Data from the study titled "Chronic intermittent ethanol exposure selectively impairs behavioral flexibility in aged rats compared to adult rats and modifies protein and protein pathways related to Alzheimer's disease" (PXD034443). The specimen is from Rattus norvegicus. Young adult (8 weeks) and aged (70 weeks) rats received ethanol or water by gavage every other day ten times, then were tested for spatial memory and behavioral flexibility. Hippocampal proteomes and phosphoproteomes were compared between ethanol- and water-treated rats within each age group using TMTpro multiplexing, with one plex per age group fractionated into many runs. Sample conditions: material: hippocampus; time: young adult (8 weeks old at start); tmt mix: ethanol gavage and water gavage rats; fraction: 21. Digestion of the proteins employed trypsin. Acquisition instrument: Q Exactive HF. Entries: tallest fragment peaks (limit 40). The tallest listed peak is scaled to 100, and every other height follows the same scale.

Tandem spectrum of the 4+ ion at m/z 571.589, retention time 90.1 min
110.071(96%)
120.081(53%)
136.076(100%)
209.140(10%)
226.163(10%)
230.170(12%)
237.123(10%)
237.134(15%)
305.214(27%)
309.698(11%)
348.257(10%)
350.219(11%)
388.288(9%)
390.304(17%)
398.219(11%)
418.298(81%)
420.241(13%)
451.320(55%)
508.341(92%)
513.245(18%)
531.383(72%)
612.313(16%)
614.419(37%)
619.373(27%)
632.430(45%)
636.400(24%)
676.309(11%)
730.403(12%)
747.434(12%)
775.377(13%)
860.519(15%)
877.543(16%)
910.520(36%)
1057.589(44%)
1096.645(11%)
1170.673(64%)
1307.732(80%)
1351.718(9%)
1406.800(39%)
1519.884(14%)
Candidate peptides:
* (+304.21)-ILTYDFIHVIQQGK(+304.21)	confident
Modifications: a TMTpro tag on the N-terminus and a TMTpro tag on K14
Formula: C95[13C]14H173N21[15N]4O27
Calculated mass: 2282.3284 Da
Bond coverage: 12 of 13
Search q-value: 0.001
Protein match: Phosphatidylinositol 4,5-bisphosphate 3-kinase catalytic subunit beta isoform (Pik3cb, Q9Z1L0)
Protein positions: 959-972
Measured neutral mass: 2282.327 Da
Peptide ends: one end was not made by the enzyme
Order not fixed by the main ion series: Y4-D5
Annotated peaks: {"110.071": "imm. H", "120.081": "imm. F", "136.076": "imm. Y", "209.140": "int(HV-28)", "226.163": "y1^2+", "237.134": "int(HV)", "305.214": "cleaved tag", "350.219": "int(IHV)", "390.304": "a1", "398.219": "int(FIH)", "418.298": "b1", "451.320": "y1", "508.341": "y2", "513.245": "int(DFIH)", "531.383": "b2", "614.419": "b3-18", "619.373": "y3-17", "632.430": "b3", "636.400": "y3", "747.434": "y4-17", "860.519": "y5-17", "877.543": "y5", "910.520": "b5", "1057.589": "b6", "1096.645": "y7-17", "1170.673": "b7", "1307.732": "b8", "1406.800": "b9", "1519.884": "b10"}